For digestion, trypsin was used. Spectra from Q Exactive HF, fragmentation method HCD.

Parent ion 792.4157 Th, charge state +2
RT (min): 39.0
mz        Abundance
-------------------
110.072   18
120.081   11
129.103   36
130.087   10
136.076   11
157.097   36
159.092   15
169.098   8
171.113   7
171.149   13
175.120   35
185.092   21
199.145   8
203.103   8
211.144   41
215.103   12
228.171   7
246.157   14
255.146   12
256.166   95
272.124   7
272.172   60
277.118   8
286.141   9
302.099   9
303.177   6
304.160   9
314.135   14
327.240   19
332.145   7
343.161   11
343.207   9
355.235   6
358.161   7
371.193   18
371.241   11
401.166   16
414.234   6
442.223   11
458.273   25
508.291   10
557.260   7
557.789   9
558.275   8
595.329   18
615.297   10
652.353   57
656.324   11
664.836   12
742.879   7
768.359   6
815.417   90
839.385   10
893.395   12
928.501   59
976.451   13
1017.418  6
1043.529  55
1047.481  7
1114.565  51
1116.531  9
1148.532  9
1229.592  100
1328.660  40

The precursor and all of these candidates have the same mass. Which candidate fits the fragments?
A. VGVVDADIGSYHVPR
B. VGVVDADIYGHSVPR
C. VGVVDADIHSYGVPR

Answer: B (VGVVDADIYGHSVPR).

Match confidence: 99%
Peak assignments:
m/z 1229.592: y11
m/z 256.166: b3
m/z 815.417: y7
m/z 272.172: y2
m/z 928.501: y8
m/z 652.353: y6
m/z 1043.529: y9
m/z 1114.565: y10
m/z 1328.660: y12
m/z 129.103: a2
m/z 157.097: b2
m/z 175.120: y1
m/z 458.273: y4
m/z 327.240: a4
m/z 110.072: H immonium
m/z 595.329: y5
m/z 371.193: int GVVD
m/z 401.166: int VDAD
m/z 171.149: int VV-CO
m/z 664.836: y12 2+
m/z 255.146: y2-NH3
m/z 215.103: int VD
m/z 136.076: Y immonium
m/z 656.324: b7
m/z 371.241: y3
m/z 615.297: y11 2+
m/z 302.099: int DAD
m/z 286.141: int VDA
m/z 557.789: y10 2+
m/z 199.145: int VV
m/z 742.879: y14 2+
m/z 228.171: a3
m/z 355.235: b4